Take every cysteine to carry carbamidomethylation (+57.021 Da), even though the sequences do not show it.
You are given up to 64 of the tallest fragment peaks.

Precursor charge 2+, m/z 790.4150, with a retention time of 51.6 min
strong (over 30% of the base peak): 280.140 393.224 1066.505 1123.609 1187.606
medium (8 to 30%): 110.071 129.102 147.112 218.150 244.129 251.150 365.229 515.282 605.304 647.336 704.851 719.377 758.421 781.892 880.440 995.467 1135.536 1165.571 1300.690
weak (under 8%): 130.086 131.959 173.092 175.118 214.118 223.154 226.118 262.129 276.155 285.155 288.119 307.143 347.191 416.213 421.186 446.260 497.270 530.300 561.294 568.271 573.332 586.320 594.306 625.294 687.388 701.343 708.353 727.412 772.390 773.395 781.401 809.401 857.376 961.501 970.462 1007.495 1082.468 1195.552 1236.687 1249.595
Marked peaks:
m/z 147.112: y(1) +K
m/z 218.150: y(2) +A
m/z 573.332: y(5) +QNI
m/z 961.501: y(8) +QM(ox)I
m/z 1187.606: y(10) +PE
m/z 594.306: y(10)(2+)
m/z 1300.690: y(11) +L
m/z 719.377: y(12)(2+) +H
m/z 280.140: b(3) +AAH
m/z 393.224: b(4) +L
m/z 1007.495: b(9)
m/z 1249.595: b(11) +QN
m/z 129.102: y(1)-H2O
m/z 130.086: y(1)-NH3
m/z 1123.609: y(10)-CH4SO
m/z 1236.687: y(11)-CH4SO
m/z 262.129: b(3)-H2O
m/z 708.353: b(13)-H2O(2+)
m/z 365.229: a(4)
m/z 781.401: precursor-H2O(2+)
m/z 223.154: int HL-CO
m/z 251.150: int HL
m/z 110.071: H immonium
Top candidate: AAHLPEQM(ox)IQNIAK
Est. probability: 99%
Lower-ranked matches: none in contention
Elemental formula: C68H114N20O21S; Theoretical neutral mass: 1578.8188 Da; Order not fixed by the main ion series: P5-E6, Q7-I9, Q10-N11
Apparently also in the isolation window: TADKVADATFDVAEK/2 at m/z 790.89, with b(2) 173.092, y(2) 276.155, b(3) 288.119, y(3) 347.191, b(4) 416.213, y(4) 446.260, b(5) 515.282, b(6) 586.320, b(7) 701.343, y(7) 809.401, y(8) 880.440, y(9) 995.467, y(10) 1066.505, y(11) 1165.571

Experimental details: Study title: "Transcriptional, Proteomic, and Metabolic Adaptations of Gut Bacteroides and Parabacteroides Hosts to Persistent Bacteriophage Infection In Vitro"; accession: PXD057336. enzyme=trypsin. These are HCD spectra acquired on Orbitrap Exploris 480.